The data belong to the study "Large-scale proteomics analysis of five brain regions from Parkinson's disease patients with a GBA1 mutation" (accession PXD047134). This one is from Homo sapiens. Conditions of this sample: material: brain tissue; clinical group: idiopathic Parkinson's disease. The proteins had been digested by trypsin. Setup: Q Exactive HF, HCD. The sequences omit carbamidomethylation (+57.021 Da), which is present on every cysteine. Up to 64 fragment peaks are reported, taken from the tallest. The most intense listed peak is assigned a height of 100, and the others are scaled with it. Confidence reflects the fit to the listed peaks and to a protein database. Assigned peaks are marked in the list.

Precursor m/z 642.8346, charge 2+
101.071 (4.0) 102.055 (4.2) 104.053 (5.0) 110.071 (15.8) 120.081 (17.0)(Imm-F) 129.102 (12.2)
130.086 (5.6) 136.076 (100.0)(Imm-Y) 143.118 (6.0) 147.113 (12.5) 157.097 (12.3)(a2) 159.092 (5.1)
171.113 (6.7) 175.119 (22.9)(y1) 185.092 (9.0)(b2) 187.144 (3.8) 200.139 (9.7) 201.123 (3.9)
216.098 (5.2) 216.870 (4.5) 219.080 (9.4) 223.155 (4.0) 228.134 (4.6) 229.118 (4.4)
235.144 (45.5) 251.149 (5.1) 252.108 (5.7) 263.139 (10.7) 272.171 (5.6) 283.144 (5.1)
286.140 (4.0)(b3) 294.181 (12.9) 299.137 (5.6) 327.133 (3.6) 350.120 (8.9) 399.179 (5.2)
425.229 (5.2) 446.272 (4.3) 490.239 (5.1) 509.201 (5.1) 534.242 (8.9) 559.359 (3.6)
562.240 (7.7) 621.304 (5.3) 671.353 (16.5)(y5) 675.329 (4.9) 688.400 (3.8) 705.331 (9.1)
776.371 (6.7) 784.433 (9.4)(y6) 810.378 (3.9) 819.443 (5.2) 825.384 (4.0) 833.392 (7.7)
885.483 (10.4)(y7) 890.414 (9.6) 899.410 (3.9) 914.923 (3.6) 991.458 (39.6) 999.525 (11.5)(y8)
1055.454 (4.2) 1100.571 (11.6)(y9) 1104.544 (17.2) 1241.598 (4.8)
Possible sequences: {"SPTNTISVYFR": "99%"}
PTMs: none
Elemental formula: C58H89N15O18
Calculated mass: 1283.6510 Da
Matched intensity: 35%
Protein: Seizure 6-like protein (SEZ6L, Q9BYH1)